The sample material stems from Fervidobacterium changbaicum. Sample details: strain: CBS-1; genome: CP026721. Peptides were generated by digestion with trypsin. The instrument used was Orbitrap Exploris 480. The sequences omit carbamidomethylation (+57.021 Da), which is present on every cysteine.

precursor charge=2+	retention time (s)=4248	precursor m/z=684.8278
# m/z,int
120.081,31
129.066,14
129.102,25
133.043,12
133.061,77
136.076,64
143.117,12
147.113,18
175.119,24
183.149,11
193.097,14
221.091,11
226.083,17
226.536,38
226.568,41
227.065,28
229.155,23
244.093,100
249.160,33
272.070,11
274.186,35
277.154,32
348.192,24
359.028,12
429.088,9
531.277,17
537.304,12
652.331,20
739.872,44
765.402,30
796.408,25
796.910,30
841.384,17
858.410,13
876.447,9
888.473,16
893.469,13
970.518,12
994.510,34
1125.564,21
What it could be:
1. DQMTQIDNYLK 99%
Modified residues: none
Calculated monoisotopic mass: 1367.6391 Da
Mass error: +1.4 ppm
Explained intensity: 35%
Protein's organism: Fervidobacterium changbaicum
Neutral mass: 1367.641 Da
Residues whose order the peaks leave open: D1-Q2, Q5-I6, N8-L10
Fragment annotation: 129.102 y1-H2O, 136.076 imm(Y), 147.113 y1, 226.083 b2-H2O, 227.065 b2-NH3, 244.093 b2, 537.304 y4, 652.331 y5, 876.447 y7-NH3, 893.469 y7, 994.510 y8, 1125.564 y9